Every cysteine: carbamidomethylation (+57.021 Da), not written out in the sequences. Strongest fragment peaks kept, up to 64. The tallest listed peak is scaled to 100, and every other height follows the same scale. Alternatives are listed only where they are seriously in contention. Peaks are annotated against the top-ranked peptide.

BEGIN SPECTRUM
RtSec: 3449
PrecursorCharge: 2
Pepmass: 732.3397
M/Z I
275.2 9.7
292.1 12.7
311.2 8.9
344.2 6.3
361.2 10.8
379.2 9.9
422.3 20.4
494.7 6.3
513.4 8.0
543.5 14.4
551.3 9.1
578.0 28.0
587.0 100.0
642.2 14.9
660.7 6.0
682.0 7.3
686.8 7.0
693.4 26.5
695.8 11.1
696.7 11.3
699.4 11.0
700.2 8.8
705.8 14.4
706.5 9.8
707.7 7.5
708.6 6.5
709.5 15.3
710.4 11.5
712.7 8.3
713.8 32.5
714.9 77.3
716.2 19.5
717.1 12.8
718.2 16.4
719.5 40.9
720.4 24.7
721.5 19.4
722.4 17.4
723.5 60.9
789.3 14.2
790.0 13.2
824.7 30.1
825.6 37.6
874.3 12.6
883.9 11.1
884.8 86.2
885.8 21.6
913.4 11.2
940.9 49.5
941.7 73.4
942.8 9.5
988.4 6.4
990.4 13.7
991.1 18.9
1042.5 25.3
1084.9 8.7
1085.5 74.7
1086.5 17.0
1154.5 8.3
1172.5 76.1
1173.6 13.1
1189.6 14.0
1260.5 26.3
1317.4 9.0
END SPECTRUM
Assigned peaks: y3 (275.2) | b2 (292.1) | b3-H2O (361.2) | b3 (379.2) | y4 (422.3) | y8(2+) (494.7) | y9(2+) (543.5) | y5 (551.3) | y10(2+) (587.0) | parent-H2O(2+) (723.5) | y7 (874.3) | b7 (913.4) | y8 (988.4) | b8 (1042.5) | y9 (1085.5) | y9 13C (1086.5) | y10-H2O (1154.5) | y10 (1172.5) | y10 13C (1173.6) | b9 (1189.6) | b10 (1260.5)
Suggested sequence: YQSPNHWEFAGK (0.99)
Precursor mass error: +1.3 ppm
Explained intensity: 38%
Cleavages seen: 8 of 11
Neutral mass: 1462.665 Da

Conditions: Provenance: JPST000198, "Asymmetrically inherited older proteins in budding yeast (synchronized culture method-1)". Sample: Saccharomyces cerevisiae. Experimental condition: material: daughter cells; treatment: alpha-factor synchronization; time: one cell cycle after G1 release; fraction: fraction 15. Cleavage enzyme: trypsin. Instrument | LTQ Orbitrap. Fragment masses are of low resolution, good to about 0.5 m/z.